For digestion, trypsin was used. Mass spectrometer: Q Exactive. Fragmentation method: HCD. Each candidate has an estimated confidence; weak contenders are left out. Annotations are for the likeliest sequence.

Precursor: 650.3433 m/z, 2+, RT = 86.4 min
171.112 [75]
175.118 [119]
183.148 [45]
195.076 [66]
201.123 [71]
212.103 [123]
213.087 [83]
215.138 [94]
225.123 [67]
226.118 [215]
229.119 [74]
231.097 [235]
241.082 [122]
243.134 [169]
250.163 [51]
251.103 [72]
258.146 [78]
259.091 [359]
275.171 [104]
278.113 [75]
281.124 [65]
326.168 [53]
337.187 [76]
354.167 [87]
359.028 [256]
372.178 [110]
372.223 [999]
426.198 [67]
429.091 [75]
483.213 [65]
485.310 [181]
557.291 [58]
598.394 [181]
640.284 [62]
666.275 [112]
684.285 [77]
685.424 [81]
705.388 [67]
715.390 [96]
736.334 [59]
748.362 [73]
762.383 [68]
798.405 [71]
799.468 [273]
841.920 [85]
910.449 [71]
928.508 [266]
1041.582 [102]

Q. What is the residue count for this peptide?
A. Length: 11 residues.

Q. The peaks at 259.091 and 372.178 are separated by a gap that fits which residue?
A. Measured gap 113.087 versus residue mass 113.084: a match to leucine or isoleucine (L/I).

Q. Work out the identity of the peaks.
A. y2 +QK 275.17; y3 +P 372.22; y4 +L 485.31; y5 +L 598.39; y6 +S 685.42; y7 +N 799.47; y8 +E 928.51; y9 +I 1041.58; b2 +EE 259.09; b3 +I 372.18; y2-17 258.15; b2-18 241.08; b3-18 354.17; b4-18 483.21; b6-18 684.29; b8-18 910.45; a2 231.10; internal SL 201.12; internal EI-28 215.14; internal EI-18 225.12; internal PQ 226.12; internal EI 243.13

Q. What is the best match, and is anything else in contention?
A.
1. EEIENSLLPQK | 0.99

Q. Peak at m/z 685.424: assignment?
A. You are looking at y6 at m/z 685.424, which corresponds to the last 6 residues (SLLPQK), charge 1+.

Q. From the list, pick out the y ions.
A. y2, y3, y4, y5, y6, y7, y8 and y9.

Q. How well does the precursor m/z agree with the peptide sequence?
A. By calculation the m/z is 650.3432, which means an error of +0.2 ppm.